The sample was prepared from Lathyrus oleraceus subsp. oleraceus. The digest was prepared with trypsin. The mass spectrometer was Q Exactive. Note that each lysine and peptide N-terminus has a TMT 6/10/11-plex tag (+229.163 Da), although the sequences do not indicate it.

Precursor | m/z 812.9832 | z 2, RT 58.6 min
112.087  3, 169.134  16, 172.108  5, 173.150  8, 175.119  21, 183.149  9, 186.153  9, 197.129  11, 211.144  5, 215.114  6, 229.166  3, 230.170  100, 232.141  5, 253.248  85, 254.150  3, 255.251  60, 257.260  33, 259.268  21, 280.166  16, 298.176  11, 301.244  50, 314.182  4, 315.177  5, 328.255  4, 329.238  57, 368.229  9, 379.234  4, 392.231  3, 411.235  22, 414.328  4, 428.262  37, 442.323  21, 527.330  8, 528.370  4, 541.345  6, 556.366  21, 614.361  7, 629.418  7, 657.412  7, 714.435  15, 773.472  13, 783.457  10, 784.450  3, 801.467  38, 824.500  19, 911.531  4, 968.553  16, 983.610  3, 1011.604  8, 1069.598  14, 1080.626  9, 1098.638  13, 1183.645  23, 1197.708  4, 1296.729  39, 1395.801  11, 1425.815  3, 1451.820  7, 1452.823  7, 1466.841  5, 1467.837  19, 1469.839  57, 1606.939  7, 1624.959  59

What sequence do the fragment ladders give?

The precursor's neutral mass is 1623.952 Da, given m/z 812.9832 and charge 2+.

y series (read from the C-terminus; start 19.018, water plus a proton):
y1 175.119: +156.101 = R
y2 232.141: +57.022 = G
y4 428.262: +196.121 = perhaps P + V (order unknown)
y5 527.330: +99.068 = V
y6 614.361: +87.031 = S
y8 824.500: +210.139 = perhaps L/I + P (order unknown)
y9 911.531: +87.031 = S
y10 968.553: +57.022 = G
y11 1069.598: +101.045 = T
y12 1183.645: +114.047 = N
y13 1296.729: +113.084 = L/I
Difference between MH+ and the last y ion: 328.23 = V with the terminal +229.16

With a proton (1.007) as the starting point, the b ladder from the N-terminus reads:
b1 329.238: +328.231 = V with the terminal +229.16
b2 442.323: +113.085 = L/I
b3 556.366: +114.043 = N
b4 657.412: +101.046 = T
b5 714.435: +57.023 = G
b6 801.467: +87.032 = S
b8 1011.604: +210.137 = perhaps L/I + P (order unknown)
b9 1098.638: +87.034 = S
b10 1197.708: +99.070 = V

So far the sequence reads VLNTGS{210.137}SV{196.121}GR, with masses in place of the unread parts. Read L as L or I.

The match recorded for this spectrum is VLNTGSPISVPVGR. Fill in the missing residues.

210.137 = PI (calculated 210.137)
196.121 = PV (calculated 196.121)
Its calculated mass is 1623.951 Da, and the precursor gives 1623.952.

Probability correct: 99%
Peak assignments:
tag ion	230.17
precursor	1624.96
b1	329.24
a1	301.24
y13	1296.73
b6	801.47
y4	428.26
y12	1183.65
y4-NH3	411.24
y1	175.12
b2	442.32
b3	556.37
y8	824.50
int. VP-CO	169.13
y10	968.55
int. SPI-H2O	280.17
b5	714.44
y11	1069.60
b9	1098.64
a6	773.47
int. VP	197.13
int. SPI	298.18
b6-H2O	783.46
int. PI-CO	183.15
b9-H2O	1080.63
b8	1011.60
y5	527.33
b4	657.41
y6	614.36
a4	629.42
y2-NH3	215.11
y2	232.14
int. PI	211.14
a3	528.37
y9	911.53
b10	1197.71
y3-NH3	314.18
a2	414.33
imm R-NH3	112.09
a8	983.61
int. PVG	254.15